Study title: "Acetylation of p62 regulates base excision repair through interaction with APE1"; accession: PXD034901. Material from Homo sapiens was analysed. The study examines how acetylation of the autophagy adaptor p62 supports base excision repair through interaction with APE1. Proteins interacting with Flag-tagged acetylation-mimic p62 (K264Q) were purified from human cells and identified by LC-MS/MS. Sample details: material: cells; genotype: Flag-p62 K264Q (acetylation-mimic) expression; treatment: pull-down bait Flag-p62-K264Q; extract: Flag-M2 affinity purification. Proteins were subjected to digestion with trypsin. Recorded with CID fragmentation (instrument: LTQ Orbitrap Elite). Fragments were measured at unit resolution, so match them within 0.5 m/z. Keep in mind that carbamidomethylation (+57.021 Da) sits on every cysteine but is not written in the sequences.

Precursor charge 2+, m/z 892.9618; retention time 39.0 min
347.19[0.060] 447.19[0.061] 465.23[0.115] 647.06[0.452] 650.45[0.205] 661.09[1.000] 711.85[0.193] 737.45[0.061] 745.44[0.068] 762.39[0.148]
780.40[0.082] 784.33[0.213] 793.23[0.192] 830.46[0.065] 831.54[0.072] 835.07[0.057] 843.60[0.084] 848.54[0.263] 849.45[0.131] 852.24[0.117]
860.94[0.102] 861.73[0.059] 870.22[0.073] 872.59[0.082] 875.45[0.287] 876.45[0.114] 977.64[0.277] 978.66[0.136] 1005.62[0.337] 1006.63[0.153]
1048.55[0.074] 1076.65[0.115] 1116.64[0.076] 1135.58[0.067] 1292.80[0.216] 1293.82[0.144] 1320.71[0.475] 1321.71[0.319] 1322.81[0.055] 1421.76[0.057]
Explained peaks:
347.19: y3
1005.62: y9
1076.65: y10
1320.71: y12
661.09: y12++
1421.76: y13
711.85: y13++
793.23: y14++
843.60: y15++
465.23: b4
780.40: b7
447.19: b4-H2O
762.39: b7-H2O
1006.63: y9 isotope
1321.71: y12 isotope
What it could be:
1. VTYTPM[Oxidation]APGS[Formyl]YLISIK	unlikely, 30%
2. VTYTPM[Oxidation]APGSYLIS[Formyl]IK	unlikely, 5%
These differ only in where the modification sits.